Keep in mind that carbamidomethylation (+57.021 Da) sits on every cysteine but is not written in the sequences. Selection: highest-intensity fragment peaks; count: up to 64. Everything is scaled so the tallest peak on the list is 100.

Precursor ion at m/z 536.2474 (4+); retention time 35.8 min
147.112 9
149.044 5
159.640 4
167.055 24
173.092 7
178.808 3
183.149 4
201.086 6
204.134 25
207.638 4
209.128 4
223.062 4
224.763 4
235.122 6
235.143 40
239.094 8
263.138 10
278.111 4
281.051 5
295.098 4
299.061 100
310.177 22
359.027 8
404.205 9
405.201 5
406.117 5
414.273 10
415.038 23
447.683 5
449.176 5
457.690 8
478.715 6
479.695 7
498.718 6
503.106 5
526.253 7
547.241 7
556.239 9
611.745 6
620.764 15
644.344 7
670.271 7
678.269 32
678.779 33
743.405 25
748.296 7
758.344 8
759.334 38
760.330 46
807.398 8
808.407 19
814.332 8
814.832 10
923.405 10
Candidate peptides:
  AEQSHREGESEDTGNTPIKG (confidence 0.90)
PTMs: none; Formula: C85H136N28O37; Bonds covered: 7 of 19; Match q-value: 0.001; Protein: Uncharacterized protein (B9G79_04680, A0A1Z3N670); Species: Bdellovibrio bacteriovorus; Neutral mass: 2140.960 Da; Residues whose order the peaks leave open: A1-E2, Q3-S10, T13-N15, P17-I18, K19-G20
Fragment assignments: b12++ (678.269); y2 (204.134); b11++ (620.764); y4 (414.273); b15++ M+1 (814.832); b10++ (556.239); b15++ (814.332); a2 (173.092); b10-H2O++ (547.241); b14-H2O++ (748.296); b2 (201.086); y4++ (207.638)

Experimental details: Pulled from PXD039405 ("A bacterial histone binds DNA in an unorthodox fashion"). Conditions of this sample: organism: Bdellovibrio bacteriovorus; material: cells; extract: whole cell extract; method: Q Exactive, HCD, 120 min gradient. Digestion was done with trypsin. Fragment ions were generated by HCD.